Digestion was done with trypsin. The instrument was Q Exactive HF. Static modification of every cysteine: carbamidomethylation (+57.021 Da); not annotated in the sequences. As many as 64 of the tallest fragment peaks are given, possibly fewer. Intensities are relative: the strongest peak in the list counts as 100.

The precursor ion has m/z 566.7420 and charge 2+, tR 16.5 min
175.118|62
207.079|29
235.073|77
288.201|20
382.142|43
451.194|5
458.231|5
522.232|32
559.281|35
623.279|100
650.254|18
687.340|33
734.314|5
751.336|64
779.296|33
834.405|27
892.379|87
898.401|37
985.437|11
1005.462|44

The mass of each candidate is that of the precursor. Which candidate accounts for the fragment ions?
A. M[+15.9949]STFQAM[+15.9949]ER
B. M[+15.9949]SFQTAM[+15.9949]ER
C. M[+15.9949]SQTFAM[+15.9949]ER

(B)
How many b and y ions match? 6 for A, 9 for B and 6 for C.

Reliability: 99%
What each peak is: 175.118 (y1); 451.194 (y3); 522.232 (y4); 623.279 (y5); 751.336 (y6); 898.401 (y7); 985.437 (y8); 235.073 (b2); 382.142 (b3); 458.231 (y4-CH4SO); 559.281 (y5-CH4SO); 687.340 (y6-CH4SO); 734.314 (y6-NH3); 834.405 (y7-CH4SO); 207.079 (a2)